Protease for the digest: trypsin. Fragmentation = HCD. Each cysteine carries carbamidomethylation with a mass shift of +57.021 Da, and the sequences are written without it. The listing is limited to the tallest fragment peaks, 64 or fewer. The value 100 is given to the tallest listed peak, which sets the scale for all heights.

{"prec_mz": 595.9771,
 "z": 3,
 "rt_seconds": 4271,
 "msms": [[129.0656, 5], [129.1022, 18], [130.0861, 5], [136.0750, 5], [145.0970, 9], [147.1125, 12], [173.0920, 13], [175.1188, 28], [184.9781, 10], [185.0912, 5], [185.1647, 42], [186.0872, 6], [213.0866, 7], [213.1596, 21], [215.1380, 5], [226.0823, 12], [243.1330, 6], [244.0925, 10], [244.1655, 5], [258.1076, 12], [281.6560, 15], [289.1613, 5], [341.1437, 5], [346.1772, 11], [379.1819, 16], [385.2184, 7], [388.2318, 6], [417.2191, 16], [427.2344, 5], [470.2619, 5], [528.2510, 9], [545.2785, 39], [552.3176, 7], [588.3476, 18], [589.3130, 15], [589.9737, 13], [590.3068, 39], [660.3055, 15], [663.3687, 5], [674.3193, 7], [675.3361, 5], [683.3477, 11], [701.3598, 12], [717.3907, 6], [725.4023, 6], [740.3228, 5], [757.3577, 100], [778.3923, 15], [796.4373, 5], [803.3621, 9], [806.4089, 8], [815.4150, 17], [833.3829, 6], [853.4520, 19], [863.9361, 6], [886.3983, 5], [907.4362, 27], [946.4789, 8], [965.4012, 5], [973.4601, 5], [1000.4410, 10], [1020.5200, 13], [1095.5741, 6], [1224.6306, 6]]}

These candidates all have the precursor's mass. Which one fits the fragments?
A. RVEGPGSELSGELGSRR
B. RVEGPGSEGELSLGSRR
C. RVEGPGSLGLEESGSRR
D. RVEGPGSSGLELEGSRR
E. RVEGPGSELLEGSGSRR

Chosen: C (RVEGPGSLGLEESGSRR).

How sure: 0.99
Annotated peaks: 175.12 is y1, 215.14 is int. LE-CO, 243.13 is int. LE, 281.66 is y5++, 341.14 is int. EGPG, 346.18 is y6++, 385.22 is b3, 427.23 is b9++, 545.28 is y5-NH3, 589.97 is prec-H2O+++, 590.31 is prec-NH3+++, 674.32 is y6-NH3, 683.35 is b7, 701.36 is y14++, 757.36 is y15-NH3++, 796.44 is b8, 803.36 is y7-NH3, 806.41 is b16++, 815.42 is y16++, 853.45 is b9, 973.46 is y9-NH3, 1095.57 is b11, 1224.63 is b12